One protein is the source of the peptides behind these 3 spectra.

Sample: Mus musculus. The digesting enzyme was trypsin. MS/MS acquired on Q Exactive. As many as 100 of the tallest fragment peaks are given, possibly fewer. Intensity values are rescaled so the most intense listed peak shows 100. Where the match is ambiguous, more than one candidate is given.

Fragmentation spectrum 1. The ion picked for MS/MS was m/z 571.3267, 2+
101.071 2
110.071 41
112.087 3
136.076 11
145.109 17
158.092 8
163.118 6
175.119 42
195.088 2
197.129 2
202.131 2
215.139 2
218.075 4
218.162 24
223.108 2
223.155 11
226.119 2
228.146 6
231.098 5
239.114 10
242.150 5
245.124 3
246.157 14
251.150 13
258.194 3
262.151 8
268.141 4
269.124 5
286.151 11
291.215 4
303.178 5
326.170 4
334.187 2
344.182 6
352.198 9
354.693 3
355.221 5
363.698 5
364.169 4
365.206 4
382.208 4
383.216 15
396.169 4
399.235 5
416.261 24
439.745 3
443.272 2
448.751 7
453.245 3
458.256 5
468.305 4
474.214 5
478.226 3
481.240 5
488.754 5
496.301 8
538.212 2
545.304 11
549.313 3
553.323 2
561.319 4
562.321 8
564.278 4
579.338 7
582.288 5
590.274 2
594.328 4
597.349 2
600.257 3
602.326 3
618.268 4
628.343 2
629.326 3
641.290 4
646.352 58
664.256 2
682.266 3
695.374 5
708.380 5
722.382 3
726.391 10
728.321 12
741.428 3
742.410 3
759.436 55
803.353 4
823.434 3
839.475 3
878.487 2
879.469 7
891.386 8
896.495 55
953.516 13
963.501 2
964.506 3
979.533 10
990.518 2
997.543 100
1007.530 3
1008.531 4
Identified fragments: 175.119 is y1; 303.178 is y2; 416.261 is y3; 545.304 is y4; 646.352 is y5; 759.436 is y6; 896.495 is y7; 448.751 is y7^2+; 246.157 is b1; 383.216 is b2; 496.301 is b3; 597.349 is b4; 726.391 is b5; 363.698 is b5^2+; 839.475 is b6; 158.092 is y1-NH3; 286.151 is y2-NH3; 399.235 is y3-NH3; 628.343 is y5-H2O; 629.326 is y5-NH3; 741.428 is y6-H2O; 742.410 is y6-NH3; 878.487 is y7-H2O; 879.469 is y7-NH3; 439.745 is y7-H2O^2+; 365.206 is b2-H2O; 579.338 is b4-H2O; 708.380 is b5-H2O; 354.693 is b5-H2O^2+; 218.162 is a1; 355.221 is a2; 468.305 is a3; 562.321 is p-H2O^2+; 197.129 is int LT-H2O; 215.139 is int LT; 223.155 is int HL-CO; 231.098 is int TE; 242.150 is int LQ; 251.150 is int HL; 326.170 is int LTE-H2O; 334.187 is int HLT-H2O; 344.182 is int LTE; 352.198 is int HLT; 481.240 is int HLTE; 101.071 is imm. Q; 110.071 is imm. H; 112.087 is imm. R-NH3; 145.109 is cleaved tag
Potential peptides:
- (itraq4)-THLTELQR, 0.99

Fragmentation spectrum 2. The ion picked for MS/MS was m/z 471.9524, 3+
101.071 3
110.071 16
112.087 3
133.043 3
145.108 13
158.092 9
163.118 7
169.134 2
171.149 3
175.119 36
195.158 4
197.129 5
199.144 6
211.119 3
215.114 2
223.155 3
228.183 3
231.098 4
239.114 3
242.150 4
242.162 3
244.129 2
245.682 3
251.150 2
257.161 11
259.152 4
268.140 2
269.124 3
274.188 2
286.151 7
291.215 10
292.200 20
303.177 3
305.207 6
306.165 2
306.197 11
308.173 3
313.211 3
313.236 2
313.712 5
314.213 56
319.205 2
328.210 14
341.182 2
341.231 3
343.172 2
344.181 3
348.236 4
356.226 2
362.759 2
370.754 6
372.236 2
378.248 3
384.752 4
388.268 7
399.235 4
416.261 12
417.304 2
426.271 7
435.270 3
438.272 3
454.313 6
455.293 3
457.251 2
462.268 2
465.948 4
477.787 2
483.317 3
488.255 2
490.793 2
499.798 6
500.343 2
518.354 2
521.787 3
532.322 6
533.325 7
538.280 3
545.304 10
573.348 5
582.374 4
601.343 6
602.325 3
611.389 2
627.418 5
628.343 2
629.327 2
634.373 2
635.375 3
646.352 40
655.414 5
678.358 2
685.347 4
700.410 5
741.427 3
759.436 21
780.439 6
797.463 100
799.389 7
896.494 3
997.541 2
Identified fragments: 175.119 is y1; 303.177 is y2; 416.261 is y3; 545.304 is y4; 646.352 is y5; 759.436 is y6; 896.494 is y7; 997.541 is y8; 417.304 is b1; 518.354 is b2; 655.414 is b3; 328.210 is b3^2+; 384.752 is b4^2+; 499.798 is b6^2+; 158.092 is y1-NH3; 286.151 is y2-NH3; 399.235 is y3-NH3; 628.343 is y5-H2O; 629.327 is y5-NH3; 741.427 is y6-H2O; 500.343 is b2-H2O; 319.205 is b3-H2O^2+; 426.271 is b5-H2O^2+; 490.793 is b6-H2O^2+; 627.418 is a3; 465.948 is p-H2O^3+; 344.181 is int LTE; 101.071 is imm. Q; 110.071 is imm. H; 112.087 is imm. R-NH3; 145.108 is cleaved tag
Potential peptides:
- (itraq4)-K(itraq4)THLTELQR, 0.99

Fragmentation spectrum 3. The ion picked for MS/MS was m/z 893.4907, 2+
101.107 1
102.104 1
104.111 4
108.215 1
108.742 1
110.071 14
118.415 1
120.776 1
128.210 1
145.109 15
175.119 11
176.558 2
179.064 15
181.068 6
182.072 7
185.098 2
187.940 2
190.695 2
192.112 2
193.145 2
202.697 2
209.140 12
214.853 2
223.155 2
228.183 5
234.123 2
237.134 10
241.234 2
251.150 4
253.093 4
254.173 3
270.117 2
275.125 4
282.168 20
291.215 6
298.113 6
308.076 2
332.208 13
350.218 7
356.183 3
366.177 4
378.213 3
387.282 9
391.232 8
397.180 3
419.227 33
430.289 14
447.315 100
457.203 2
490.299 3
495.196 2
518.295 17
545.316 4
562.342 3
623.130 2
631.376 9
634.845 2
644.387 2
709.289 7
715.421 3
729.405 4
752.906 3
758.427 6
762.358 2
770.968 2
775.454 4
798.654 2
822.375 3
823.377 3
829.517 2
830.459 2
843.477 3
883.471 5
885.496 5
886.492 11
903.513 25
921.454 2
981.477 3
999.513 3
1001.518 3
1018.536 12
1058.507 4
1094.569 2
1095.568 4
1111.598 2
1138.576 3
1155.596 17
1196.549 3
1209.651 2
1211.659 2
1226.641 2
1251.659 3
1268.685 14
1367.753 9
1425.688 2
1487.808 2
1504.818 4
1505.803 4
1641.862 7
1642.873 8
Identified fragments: 175.119 is y1; 447.315 is y2; 562.342 is y3; 775.454 is y5; 903.513 is y6; 1018.536 is y7; 1155.596 is y8; 1268.685 is y9; 634.845 is y9^2+; 1367.753 is y10; 1504.818 is y11; 752.906 is y11^2+; 282.168 is b1; 419.227 is b2; 518.295 is b3; 631.376 is b4; 883.471 is b6; 430.289 is y2-NH3; 545.316 is y3-NH3; 644.387 is y4-NH3; 758.427 is y5-NH3; 885.496 is y6-H2O; 886.492 is y6-NH3; 1001.518 is y7-NH3; 1138.576 is y8-NH3; 1251.659 is y9-NH3; 254.173 is a1; 391.232 is a2; 490.299 is a3; 209.140 is int HV-CO; 223.155 is int LH-CO; 237.134 is int HV; 251.150 is int LH; 253.093 is int HD; 350.218 is int HVL; 366.177 is int LHD; 457.203 is int DQNV; 495.196 is int HDQN; 110.071 is imm. H; 145.109 is cleaved tag
Potential peptides:
- (itraq4)-HHVLHDQNVDK(itraq4)R, 0.99

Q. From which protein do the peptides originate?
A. 2-oxoglutarate dehydrogenase complex component E1 (Ogdh, Q60597).

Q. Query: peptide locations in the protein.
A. HHVLHDQNVDKR (687-698), KTHLTELQR (1000-1008), THLTELQR (1001-1008).

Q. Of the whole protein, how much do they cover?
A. The protein has 1023 residues and they cover 21 of them (2%).